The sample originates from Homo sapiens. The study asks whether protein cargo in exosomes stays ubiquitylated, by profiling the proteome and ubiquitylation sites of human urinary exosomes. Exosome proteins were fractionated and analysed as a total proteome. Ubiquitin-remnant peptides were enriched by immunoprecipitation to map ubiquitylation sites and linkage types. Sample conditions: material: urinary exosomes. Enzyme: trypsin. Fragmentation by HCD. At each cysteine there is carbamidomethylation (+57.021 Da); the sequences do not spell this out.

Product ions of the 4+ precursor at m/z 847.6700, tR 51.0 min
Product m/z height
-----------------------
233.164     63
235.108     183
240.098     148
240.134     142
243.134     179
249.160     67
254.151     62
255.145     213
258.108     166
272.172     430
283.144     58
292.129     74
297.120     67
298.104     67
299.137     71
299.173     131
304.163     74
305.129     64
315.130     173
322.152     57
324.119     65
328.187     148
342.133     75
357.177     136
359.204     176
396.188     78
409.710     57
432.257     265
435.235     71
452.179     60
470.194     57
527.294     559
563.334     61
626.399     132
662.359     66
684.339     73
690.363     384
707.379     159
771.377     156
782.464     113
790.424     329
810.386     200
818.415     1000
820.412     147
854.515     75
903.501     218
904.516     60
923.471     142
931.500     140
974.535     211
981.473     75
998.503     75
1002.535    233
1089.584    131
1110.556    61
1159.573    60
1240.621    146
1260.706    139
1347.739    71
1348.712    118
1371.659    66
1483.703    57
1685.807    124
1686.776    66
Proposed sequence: RLEAGYQIAVETEQIGQEMLENLSHDREK with an M+1 precursor
Chance of being right: 0.65
Also possible: RLEAGYQIAVETEQIGQ[Deamidated]EMLENLSHDREK 0.20; RLEAGYQIAVETEQ[Deamidated]IGQEMLENLSHDREK 0.05
Species: Homo sapiens
Identified fragments (top candidate): 432.26 [y3], 684.34 [y5], 771.38 [y6], 998.50 [y8], 1240.62 [y10], 1371.66 [y11], 1685.81 [y14], 527.29 [b5], 690.36 [b6], 818.42 [b7], 409.71 [b7^2], 931.50 [b8], 1002.54 [b9], 981.47 [y8-17], 1483.70 [y12-17], 255.15 [b5-18^2], 662.36 [a6], 790.42 [a7], 903.50 [a8], 240.10 [internal EAG-18], 258.11 [internal EAG], 292.13 [internal AGY], 297.12 [internal GQE-18], 299.17 [internal QIG], 315.13 [internal GQE], 357.18 [internal LEN]